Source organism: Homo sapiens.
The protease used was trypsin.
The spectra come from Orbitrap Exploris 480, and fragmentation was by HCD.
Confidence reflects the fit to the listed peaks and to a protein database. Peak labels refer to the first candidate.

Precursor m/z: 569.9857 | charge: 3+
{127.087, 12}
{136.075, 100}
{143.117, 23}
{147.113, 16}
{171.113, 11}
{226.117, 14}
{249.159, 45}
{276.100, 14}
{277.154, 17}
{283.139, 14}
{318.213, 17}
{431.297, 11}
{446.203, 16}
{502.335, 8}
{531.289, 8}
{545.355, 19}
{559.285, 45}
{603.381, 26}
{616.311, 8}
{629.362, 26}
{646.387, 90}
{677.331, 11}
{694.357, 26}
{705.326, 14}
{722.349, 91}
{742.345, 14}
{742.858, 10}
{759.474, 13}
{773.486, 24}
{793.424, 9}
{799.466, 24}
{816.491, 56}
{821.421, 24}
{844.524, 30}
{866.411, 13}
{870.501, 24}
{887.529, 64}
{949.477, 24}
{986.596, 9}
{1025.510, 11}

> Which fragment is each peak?
147.11 y1 +K
318.21 y2 +K(+43.01)
431.30 y3 +L
646.39 y5 +TN
759.47 y6 +I
816.49 y7 +G
887.53 y8 +A
986.60 y9 +V
277.15 b2 +YL
559.29 b5 +GPQ
722.35 b6 +Y
821.42 b7 +V
949.48 b9 +AG
629.36 y5-NH3
799.47 y7-NH3
870.50 y8-NH3
705.33 b6-NH3
249.16 a2
531.29 a5
694.36 a6
793.42 a7
143.12 int. LG-CO
171.11 int. LG
226.12 int. PQ
283.14 int. GPQ
446.20 int. GPQY
616.31 int. PQYVAG
136.08 Imm-Y

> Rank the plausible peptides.
YLGPQYVAGITNLK(+43.01)K, strong

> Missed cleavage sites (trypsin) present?
No.

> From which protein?
Lactotransferrin (LTF, P02788), residues 681 to 695.

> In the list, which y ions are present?
y1, y2, y3, y5, y6, y7, y8 and y9.